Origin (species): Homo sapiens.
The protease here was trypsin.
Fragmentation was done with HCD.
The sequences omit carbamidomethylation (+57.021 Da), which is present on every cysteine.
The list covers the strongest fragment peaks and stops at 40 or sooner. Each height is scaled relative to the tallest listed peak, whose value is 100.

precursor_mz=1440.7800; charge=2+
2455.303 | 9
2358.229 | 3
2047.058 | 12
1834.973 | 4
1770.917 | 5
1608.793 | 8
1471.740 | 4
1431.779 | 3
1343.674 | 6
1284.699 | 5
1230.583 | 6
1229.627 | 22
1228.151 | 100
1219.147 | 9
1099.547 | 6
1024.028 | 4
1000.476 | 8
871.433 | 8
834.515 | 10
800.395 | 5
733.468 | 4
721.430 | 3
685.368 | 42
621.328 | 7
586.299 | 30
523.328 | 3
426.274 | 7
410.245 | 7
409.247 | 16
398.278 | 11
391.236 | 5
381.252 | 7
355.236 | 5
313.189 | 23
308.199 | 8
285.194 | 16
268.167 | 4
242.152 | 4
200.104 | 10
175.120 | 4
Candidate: AAGLLPPLTPDLLHQLMVEADVPGQER (prob. 99%)
Monoisotopic mass: 2879.5215 Da; Precursor mass error: +8.3 ppm; Share of listed intensity explained: 90%; Source protein: Kelch-like protein 33 (KLHL33, A6NCF5); Residues: 177-203; Species: Homo sapiens; Measured neutral mass: 2879.545 Da; Order taken from the database: A1-G3, P7-L8, P10-D11, P23-E26
Matched peaks: 175.12 [y1], 200.10 [b3], 242.15 [internal QL], 285.19 [a4], 308.20 [internal LPP], 313.19 [b4], 355.24 [internal AGLL], 381.25 [internal GLLP], 398.28 [a5], 409.25 [internal PPLT], 426.27 [b5], 523.33 [b6], 586.30 [y5], 621.33 [internal PPLTPD], 685.37 [y6], 733.47 [b8], 800.40 [y7], 834.52 [b9], 871.43 [y8], 1000.48 [y9], 1024.03 [y18++], 1099.55 [y10], 1219.15 [y22-H2O++], 1228.15 [y22++], 1230.58 [y11], 1284.70 [y23++], 1343.67 [y12], 1431.78 [precursor-H2O++], 1471.74 [y13], 1608.79 [y14], 1834.97 [y16], 2047.06 [y18], 2358.23 [y21], 2455.30 [y22]